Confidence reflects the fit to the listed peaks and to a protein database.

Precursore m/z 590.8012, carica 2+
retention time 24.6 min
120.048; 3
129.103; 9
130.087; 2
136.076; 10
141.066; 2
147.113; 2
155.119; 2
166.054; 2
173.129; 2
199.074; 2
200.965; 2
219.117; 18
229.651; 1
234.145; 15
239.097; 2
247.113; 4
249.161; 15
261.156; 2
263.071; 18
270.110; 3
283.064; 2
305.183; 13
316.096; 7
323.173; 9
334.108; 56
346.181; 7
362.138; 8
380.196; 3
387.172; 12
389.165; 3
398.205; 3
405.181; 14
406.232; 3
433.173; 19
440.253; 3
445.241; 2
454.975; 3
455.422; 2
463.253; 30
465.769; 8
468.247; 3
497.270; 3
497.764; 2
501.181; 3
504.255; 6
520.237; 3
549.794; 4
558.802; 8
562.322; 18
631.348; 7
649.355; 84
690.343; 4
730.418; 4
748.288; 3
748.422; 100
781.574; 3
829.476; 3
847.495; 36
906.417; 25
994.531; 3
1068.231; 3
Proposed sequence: ADM[Oxidation]VVSVGTASK
How sure: 0.99
Modified residues: oxidation on M3; Formula: C48H85N13O19S; Protein match: Protein-arginine deiminase type-1 (PADI1, Q9ULC6); Taxon: Homo sapiens; Observed mass: 1179.588 Da; Stretches of unproven order: A1-D2
Explained peaks: 748.422 is y8, 649.355 is y7, 334.108 is b3, 847.495 is y9, 463.253 is y5, 433.173 is b4, 219.117 is internal M[Oxidation]V-28, 562.322 is y6, 263.071 is internal DM[Oxidation], 234.145 is y2, 405.181 is a4, 305.183 is y3, 129.103 is y1-18, 558.802 is p-64^2, 465.769 is y10-64^2, 362.138 is internal DM[Oxidation]V, 631.348 is y7-18, 316.096 is b3-18, 346.181 is internal M[Oxidation]VV, 730.418 is y8-18, 247.113 is internal M[Oxidation]V, 406.232 is y4, 270.110 is b3-64, 829.476 is y9-18, 994.531 is y10, 468.247 is b5-64, 147.113 is y1, 497.764 is y10^2, 445.241 is y5-18, 130.087 is y1-17

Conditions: The sample was sourced from Homo sapiens. Fragmentation used: HCD.